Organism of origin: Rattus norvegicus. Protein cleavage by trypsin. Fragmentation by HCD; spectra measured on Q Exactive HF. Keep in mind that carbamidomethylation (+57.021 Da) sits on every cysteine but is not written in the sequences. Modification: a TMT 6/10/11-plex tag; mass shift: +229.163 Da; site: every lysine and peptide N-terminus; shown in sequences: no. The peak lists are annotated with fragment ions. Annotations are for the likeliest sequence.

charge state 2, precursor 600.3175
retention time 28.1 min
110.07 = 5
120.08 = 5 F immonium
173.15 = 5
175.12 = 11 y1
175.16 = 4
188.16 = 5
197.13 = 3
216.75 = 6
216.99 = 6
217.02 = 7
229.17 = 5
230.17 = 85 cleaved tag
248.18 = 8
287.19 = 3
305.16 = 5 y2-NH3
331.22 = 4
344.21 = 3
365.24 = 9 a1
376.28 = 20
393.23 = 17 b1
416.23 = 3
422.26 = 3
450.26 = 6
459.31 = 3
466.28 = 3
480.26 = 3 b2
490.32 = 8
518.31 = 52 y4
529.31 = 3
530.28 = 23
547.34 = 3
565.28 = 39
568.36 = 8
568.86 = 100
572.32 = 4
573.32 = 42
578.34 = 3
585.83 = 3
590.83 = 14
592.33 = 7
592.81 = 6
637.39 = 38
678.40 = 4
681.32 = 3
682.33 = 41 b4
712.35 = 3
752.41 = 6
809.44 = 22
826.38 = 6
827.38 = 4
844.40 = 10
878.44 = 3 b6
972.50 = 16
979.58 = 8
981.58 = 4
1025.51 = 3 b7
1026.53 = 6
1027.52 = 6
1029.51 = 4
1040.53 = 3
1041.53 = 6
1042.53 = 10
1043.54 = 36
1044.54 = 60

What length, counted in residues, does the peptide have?
8 residues.

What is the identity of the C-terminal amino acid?
Arginine, R.

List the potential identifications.
1) YSSDPVFR [confident]

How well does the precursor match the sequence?
From the calculated m/z, 600.3165, an error of +1.6 ppm follows.

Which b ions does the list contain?
b1, b2, b4, b6 and b7.